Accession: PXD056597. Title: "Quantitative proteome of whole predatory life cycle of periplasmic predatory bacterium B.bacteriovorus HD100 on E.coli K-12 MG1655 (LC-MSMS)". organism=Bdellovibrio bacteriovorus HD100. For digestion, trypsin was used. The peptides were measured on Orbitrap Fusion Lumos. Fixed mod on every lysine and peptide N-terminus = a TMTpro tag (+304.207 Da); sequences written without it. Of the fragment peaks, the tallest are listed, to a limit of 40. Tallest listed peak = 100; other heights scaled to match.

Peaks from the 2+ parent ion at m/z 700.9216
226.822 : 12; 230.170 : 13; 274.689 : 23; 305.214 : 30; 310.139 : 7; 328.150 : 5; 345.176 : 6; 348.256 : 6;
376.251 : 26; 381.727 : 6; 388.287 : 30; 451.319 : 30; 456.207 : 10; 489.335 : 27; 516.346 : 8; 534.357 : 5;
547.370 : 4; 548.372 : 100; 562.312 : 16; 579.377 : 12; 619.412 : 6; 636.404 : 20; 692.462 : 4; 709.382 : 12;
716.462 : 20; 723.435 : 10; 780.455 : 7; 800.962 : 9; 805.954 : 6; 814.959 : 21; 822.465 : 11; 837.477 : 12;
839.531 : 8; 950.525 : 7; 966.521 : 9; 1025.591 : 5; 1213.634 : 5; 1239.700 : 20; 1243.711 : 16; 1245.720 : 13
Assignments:
y1+	451.32
y2+	579.38
y3+	692.46
y4+	839.53
y6+	1025.59
b1+	376.25
b3+	562.31
b4+	709.38
b5+	822.47
b6+	950.53
a1+	348.26
cleaved tag	305.21
Best hit: AADFIQK (very high, 99%)
Theoretical neutral mass: 1399.8320 Da
Precursor error: -2.4 ppm
Source protein: Cell wall surface anchor family protein (Bd2872, Q6MJA9)
Organism: Bdellovibrio bacteriovorus